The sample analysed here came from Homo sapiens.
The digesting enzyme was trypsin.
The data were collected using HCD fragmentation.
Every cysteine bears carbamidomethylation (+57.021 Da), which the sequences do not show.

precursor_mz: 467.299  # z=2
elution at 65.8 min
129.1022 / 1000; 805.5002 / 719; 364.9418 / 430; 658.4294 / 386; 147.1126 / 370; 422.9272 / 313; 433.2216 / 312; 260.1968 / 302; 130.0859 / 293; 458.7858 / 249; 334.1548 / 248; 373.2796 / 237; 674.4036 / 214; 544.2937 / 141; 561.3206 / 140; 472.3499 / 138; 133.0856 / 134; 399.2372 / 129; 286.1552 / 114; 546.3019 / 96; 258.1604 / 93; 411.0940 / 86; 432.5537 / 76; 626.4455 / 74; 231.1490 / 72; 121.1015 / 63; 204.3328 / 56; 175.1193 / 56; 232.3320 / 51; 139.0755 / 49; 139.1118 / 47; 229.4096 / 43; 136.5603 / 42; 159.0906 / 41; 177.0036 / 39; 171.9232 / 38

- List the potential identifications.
  KFWVILK
Assignment confidence: 99%
Close rivals: none

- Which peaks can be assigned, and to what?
    129.1022 y1-H2O
  130.0859 y1-NH3
  147.1126 y1
  159.0906 W immonium
  258.1604 b2-H2O
  260.1968 y2
  286.1552 internal WV
  334.1548 internal FW
  373.2796 y3
  399.2372 internal WVI
  433.2216 internal FWV
  458.7858 precursor-NH3++
  472.3499 y4
  544.2937 b4-NH3
  561.3206 b4
  658.4294 y5
  674.4036 b5
  805.5002 y6